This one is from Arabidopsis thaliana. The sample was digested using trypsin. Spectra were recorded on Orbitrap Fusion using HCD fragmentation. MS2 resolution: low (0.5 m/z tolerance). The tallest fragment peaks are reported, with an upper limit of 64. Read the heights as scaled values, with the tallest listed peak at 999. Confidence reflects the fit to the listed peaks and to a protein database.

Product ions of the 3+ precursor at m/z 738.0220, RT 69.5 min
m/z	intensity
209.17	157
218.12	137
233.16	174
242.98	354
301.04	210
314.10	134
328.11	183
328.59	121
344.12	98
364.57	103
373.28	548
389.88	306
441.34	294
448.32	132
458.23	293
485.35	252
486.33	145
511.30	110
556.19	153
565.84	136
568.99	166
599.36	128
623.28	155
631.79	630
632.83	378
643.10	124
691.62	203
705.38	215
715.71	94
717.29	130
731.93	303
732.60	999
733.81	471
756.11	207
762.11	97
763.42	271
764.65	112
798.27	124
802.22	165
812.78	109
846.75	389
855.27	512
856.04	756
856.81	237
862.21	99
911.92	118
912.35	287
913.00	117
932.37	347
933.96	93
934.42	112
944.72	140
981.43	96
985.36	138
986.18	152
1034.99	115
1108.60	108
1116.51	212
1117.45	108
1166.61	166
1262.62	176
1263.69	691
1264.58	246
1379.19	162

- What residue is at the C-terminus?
  Lysine [K].

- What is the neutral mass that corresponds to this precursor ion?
  From (m/z − 1.00728) × 3 we get 2211.044 Da.

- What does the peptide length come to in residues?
  19 residues.

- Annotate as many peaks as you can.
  {"218.12": "y2", "1108.60": "y9", "1262.62": "y11", "631.79": "y11^2", "705.38": "y12^2", "855.27": "y15^2", "912.35": "y16^2", "985.36": "y17^2", "242.98": "b2", "932.37": "b16^2", "485.35": "b4-18", "731.93": "prec-18^3"}

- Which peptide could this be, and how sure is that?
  {"QNFIWGGFPGPEKEFEMAK": 0.99}

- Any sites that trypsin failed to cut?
  The sequence shows 1: after K13.

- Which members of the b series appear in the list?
  b2 and b16.

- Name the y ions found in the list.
  y2, y9, y11, y12, y15, y16 and y17.

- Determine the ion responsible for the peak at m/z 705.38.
  The peak at m/z 705.38 is assigned to y12^2, which represents the last 12 residues (FPGPEKEFEMAK), charge 2+.